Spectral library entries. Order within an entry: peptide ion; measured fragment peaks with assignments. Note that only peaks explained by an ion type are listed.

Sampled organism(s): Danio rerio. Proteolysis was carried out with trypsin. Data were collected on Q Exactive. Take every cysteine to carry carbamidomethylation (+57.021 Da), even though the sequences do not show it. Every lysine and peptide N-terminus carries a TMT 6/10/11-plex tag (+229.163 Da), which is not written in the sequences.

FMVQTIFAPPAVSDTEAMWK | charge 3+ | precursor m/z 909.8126
120.081 = 77 <imm F> | 169.098 = 36 <internal AP> | 230.171 = 81 <intact tag> | 266.150 = 35 <internal APP> | 376.277 = 83 <y1> |
377.239 = 33 <b1> | 508.281 = 27 <b2> | 562.354 = 100 <y2> | 607.351 = 33 <b3> | 735.407 = 79 <b4> |
764.436 = 29 <y4> | 818.445 = 32 <b5-H2O> | 836.452 = 100 <b5> | 949.551 = 32 <b6> | 1196.579 = 34 <y8>
Conf.: firm

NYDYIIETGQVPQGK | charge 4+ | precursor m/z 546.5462
136.076 = 34 <imm Y> | 186.088 = 22 <internal GQ> | 230.170 = 45 <intact tag> | 269.126 = 6 <internal TGQ-H2O> | 287.136 = 22 <internal TGQ> |
344.214 = 7 <b1> | 376.277 = 27 <y1> | 416.176 = 6 <internal ETGQ> | 433.297 = 43 <y2> | 507.277 = 6 <b2> |
544.330 = 11 <y3-NH3> | 561.356 = 20 <y3> | 622.304 = 100 <b3> | 658.408 = 55 <y4> | 785.370 = 56 <b4> |
898.449 = 24 <b5>
Conf.: firm

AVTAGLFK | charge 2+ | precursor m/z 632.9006
120.081 = 14 <imm F> | 230.170 = 100 <intact tag> | 273.213 = 16 <a1> | 301.208 = 36 <b1> | 372.281 = 8 <a2> |
376.276 = 38 <y1> | 400.276 = 19 <b2> | 501.323 = 15 <b3> | 523.345 = 17 <y2> | 544.364 = 2 <a4> |
572.362 = 9 <b4> | 629.382 = 20 <b5> | 693.453 = 12 <y4> | 714.472 = 3 <a6> | 742.465 = 11 <b6> |
764.487 = 8 <y5> | 865.532 = 8 <y6> | 964.604 = 5 <y7>
Conf.: firm